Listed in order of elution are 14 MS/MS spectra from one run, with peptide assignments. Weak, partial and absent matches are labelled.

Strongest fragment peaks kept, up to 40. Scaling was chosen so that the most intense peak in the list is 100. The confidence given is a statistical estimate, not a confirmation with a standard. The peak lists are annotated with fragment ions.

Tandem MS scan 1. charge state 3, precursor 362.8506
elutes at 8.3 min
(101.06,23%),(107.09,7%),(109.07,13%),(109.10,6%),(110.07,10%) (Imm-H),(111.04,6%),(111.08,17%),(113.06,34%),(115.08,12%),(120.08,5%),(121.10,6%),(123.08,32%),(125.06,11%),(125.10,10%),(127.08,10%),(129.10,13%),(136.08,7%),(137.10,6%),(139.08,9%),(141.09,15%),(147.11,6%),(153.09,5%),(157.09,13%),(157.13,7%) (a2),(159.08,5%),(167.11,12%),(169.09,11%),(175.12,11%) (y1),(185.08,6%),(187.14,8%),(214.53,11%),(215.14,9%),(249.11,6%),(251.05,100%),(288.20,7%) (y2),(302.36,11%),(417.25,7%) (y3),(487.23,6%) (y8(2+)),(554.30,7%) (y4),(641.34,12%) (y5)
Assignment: IANM(+15.99)SHEIR
Confidence: 90%
Other possibilities: none found
Modified residues: oxidation on M4
Order not shown by the fragments: A2-M4

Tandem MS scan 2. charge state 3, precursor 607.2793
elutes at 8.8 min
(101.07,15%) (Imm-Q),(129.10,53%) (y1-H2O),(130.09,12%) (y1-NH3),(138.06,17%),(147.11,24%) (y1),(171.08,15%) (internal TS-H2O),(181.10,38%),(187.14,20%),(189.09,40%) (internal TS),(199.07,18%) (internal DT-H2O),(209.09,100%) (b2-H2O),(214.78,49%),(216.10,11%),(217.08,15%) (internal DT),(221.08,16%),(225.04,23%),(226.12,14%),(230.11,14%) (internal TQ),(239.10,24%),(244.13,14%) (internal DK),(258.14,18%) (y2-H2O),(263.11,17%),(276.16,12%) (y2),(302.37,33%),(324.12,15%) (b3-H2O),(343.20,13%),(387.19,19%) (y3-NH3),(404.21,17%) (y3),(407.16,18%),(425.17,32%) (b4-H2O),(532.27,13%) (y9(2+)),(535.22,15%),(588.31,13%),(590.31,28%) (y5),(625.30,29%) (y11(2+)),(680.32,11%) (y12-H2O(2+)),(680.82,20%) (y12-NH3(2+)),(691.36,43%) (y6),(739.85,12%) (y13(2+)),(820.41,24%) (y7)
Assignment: EPDTQADDKETSVQEK
Confidence: 99%
Other possibilities: none found
Modified residues: none
Order not shown by the fragments: E1-D3, T4-Q5, A6-D7, D8-K9, S12-V13

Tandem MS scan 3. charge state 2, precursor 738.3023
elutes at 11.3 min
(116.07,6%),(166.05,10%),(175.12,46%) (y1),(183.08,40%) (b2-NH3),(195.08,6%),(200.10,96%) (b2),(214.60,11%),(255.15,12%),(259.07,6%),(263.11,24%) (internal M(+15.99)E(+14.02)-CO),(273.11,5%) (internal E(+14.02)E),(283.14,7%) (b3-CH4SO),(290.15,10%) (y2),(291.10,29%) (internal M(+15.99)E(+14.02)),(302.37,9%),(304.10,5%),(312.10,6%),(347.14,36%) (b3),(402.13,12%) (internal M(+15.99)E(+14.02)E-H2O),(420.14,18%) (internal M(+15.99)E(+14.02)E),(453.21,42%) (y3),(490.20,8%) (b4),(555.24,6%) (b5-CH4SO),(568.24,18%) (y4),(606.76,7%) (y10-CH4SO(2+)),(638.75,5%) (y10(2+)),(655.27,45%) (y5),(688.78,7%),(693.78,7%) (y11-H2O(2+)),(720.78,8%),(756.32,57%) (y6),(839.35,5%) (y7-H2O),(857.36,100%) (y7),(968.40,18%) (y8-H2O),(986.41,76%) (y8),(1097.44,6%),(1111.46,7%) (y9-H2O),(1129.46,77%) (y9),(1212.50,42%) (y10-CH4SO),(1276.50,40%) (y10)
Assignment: AQM(+15.99)E(+14.02)ETTSDYDR
Confidence: 90%
Other possibilities: none found
Modified residues: oxidation on M3 and methylation on E4
Order not shown by the fragments: A1-Q2

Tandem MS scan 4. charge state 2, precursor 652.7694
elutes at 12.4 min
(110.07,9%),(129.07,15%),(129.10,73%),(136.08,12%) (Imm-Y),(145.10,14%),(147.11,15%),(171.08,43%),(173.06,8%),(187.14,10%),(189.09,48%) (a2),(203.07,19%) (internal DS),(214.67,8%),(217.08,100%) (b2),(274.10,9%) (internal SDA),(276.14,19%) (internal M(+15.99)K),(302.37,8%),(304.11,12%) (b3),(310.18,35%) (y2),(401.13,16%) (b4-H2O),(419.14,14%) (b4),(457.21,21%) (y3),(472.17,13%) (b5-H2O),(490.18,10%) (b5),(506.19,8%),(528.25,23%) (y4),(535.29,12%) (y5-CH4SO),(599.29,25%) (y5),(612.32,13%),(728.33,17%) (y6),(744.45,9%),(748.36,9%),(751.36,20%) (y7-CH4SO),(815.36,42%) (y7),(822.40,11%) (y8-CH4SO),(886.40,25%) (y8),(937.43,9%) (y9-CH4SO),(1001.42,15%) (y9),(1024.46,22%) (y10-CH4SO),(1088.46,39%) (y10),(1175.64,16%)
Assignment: TDSDASEAAM(+15.99)KY
Confidence: 99%
Other possibilities: none found
Modified residues: oxidation on M10
Order not shown by the fragments: T1-D2, K11-Y12

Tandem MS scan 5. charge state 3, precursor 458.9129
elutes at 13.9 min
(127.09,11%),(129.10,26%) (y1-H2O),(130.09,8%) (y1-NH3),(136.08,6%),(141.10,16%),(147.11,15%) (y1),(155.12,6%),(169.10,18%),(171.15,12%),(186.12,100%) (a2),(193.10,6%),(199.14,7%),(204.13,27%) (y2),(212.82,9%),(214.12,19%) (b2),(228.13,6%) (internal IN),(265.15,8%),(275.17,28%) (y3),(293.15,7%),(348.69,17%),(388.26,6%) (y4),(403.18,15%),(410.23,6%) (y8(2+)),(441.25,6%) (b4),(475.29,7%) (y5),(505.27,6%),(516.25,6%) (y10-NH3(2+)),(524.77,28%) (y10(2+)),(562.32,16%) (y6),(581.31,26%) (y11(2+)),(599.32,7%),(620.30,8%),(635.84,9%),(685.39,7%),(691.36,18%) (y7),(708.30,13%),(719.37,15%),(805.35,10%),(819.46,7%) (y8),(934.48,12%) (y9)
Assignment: NVINDKESSIAGK
Confidence: 99%
Other possibilities: none found
Modified residues: none
Order not shown by the fragments: N1-V2

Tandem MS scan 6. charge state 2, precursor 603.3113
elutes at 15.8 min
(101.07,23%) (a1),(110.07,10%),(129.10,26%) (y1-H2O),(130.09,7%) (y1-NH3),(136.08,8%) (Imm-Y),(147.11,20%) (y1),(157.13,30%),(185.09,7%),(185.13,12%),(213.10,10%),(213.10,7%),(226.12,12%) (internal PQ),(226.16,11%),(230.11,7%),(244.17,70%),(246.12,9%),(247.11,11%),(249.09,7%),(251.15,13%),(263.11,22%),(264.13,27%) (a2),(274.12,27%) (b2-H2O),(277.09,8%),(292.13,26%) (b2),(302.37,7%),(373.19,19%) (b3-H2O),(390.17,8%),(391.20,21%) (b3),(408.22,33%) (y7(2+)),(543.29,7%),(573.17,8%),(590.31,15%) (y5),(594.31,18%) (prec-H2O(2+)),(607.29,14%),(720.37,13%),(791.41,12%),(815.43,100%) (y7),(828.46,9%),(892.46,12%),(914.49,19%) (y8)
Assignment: QYVPQSENLK
Confidence: 75%
Other possibilities: none found

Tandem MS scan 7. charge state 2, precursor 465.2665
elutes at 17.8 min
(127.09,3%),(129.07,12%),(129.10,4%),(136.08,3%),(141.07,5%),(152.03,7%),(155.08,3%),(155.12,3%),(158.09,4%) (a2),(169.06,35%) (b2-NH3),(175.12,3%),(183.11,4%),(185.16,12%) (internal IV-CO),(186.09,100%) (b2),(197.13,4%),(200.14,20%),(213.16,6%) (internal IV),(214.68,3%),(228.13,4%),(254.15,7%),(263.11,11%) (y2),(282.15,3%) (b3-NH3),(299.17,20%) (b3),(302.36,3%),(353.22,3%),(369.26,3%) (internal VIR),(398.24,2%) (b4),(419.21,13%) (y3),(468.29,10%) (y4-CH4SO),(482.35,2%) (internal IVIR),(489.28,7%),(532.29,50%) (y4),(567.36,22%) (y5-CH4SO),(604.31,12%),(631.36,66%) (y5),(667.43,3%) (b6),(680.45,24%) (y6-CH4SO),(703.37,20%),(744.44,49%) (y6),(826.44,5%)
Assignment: GQIVIRPM(+15.99)
Confidence: 99%
Other possibilities: none found
Modified residues: oxidation on M8
Order not shown by the fragments: G1-Q2, P7-M8

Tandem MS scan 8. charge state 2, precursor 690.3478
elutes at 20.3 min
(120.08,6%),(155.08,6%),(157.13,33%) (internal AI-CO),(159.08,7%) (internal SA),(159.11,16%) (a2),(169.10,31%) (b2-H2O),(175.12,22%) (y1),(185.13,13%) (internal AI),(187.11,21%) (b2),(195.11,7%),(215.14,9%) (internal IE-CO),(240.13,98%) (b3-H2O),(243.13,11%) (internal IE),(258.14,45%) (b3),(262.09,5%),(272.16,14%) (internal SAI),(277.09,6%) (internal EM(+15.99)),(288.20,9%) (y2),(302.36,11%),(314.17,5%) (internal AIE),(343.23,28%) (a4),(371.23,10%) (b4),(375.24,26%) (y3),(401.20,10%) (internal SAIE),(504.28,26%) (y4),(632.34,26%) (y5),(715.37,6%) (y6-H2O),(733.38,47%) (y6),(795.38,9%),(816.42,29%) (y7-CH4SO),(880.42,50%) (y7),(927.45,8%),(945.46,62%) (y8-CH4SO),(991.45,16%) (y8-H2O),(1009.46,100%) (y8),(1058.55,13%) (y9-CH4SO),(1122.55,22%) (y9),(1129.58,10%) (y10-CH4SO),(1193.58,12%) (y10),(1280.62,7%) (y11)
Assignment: VSAIEM(+15.99)TQQ(+0.98)SLR
Confidence: 95%
Other possibilities: none found
Modified residues: oxidation on M6 and deamidation on Q9
Order not shown by the fragments: none

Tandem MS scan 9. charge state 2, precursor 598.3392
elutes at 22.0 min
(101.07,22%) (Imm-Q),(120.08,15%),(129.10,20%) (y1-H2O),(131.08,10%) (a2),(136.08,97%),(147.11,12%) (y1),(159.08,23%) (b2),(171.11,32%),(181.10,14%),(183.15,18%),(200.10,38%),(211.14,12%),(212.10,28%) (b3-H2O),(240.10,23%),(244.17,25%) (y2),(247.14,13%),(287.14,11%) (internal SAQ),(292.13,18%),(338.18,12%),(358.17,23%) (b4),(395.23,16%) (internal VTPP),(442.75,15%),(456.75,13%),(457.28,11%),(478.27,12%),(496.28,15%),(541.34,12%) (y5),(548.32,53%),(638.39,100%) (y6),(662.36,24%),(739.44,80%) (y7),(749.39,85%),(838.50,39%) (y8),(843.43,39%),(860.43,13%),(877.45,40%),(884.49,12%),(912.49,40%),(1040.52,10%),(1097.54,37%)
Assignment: ASAQVTPPSLPK
Confidence: 99%
Other possibilities: none found
Modified residues: none
Order not shown by the fragments: A1-S2, A3-Q4, P8-L10

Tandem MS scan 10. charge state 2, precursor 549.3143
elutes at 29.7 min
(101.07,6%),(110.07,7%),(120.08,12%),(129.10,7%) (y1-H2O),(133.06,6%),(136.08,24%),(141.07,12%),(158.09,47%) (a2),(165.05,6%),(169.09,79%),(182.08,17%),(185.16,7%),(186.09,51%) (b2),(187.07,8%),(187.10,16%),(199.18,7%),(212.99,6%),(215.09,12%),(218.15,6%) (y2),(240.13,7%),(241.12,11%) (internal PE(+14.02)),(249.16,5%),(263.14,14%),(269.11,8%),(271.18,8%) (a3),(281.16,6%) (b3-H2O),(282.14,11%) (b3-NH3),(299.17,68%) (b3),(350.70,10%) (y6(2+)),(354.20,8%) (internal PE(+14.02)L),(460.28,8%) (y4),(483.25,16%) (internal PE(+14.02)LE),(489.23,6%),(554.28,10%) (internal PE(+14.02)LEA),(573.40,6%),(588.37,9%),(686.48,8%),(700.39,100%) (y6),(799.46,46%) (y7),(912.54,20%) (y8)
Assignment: NAIVPE(+14.02)LEAK
Confidence: 85%
Other possibilities: none found
Modified residues: methylation on E6
Order not shown by the fragments: N1-A2, P5-E6, L7-E8, A9-K10

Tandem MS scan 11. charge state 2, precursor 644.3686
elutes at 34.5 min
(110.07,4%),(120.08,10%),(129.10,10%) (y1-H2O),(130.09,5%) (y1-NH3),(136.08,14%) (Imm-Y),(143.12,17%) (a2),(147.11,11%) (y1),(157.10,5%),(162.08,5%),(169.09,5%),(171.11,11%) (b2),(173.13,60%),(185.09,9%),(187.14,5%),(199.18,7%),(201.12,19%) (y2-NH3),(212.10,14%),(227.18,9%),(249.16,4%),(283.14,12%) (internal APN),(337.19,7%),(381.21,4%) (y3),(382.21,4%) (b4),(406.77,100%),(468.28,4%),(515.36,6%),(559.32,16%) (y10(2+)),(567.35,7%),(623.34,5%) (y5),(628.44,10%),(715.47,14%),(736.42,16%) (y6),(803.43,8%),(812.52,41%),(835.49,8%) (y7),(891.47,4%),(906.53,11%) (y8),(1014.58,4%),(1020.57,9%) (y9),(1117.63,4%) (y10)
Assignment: VAPNAVLEIYAK
Confidence: 99%
Other possibilities: none found
Modified residues: none
Order not shown by the fragments: V1-A2, E8-I9, Y10-A11

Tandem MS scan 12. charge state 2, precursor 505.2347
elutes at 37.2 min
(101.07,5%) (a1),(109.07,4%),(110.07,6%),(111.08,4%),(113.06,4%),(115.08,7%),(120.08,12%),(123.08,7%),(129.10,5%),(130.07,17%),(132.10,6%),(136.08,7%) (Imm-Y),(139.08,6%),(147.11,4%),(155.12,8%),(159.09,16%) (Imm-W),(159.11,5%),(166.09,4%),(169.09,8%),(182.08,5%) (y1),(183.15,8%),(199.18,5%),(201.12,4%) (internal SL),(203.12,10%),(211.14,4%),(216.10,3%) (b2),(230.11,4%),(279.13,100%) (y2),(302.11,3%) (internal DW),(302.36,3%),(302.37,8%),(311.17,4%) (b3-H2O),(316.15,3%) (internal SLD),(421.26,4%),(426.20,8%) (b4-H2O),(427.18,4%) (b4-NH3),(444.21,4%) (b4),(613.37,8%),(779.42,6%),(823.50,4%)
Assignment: QSLDWTPY
Confidence: 98%
Other possibilities: none found
Modified residues: none
Order not shown by the fragments: Q1-S2, L3-D4, W5-T6

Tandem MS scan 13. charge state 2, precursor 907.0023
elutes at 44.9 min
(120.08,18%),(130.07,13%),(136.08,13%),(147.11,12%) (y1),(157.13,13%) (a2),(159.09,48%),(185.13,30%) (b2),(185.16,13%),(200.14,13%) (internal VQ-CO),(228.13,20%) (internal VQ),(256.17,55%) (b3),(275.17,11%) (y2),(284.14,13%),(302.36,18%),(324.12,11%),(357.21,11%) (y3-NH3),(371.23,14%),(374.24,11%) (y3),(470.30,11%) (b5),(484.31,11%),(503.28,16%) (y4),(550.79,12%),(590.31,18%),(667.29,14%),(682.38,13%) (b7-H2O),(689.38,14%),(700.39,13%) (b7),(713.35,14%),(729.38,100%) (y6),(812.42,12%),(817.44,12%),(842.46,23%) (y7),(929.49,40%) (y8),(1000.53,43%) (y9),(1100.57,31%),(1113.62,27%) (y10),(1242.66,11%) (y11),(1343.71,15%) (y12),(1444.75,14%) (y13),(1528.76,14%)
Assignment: ALALTTELASLPEEVQK
Confidence: 99%
Other possibilities: none found
Modified residues: none
Order not shown by the fragments: A1-L2, P12-E13

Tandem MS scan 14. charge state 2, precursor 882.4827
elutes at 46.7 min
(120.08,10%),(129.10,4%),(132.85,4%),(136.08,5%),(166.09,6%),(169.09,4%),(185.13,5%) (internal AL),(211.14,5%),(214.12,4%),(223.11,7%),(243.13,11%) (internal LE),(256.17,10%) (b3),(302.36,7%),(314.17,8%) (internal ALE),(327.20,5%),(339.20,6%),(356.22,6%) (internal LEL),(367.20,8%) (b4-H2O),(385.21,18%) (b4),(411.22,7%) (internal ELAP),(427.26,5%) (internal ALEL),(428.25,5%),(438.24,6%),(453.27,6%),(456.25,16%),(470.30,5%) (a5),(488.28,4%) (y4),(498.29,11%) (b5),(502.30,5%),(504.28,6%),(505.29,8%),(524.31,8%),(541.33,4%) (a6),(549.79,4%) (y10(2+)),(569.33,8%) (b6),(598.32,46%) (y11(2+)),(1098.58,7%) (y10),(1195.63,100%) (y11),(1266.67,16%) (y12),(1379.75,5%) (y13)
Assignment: AALELAPPE(+14.02)LAADIAER
Confidence: 15%
Other possibilities: AALELAPPELAADIAE(+14.02)R (prob. 15%)
The peaks do not settle the modification site.

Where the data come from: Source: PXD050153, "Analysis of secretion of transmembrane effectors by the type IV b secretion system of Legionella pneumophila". Derived from Legionella pneumophila. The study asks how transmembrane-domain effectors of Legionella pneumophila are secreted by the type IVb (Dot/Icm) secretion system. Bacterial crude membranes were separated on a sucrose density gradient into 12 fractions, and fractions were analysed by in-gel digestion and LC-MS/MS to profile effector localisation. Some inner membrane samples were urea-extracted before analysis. Protein cleavage by trypsin. Spectra were recorded on Q Exactive using HCD fragmentation.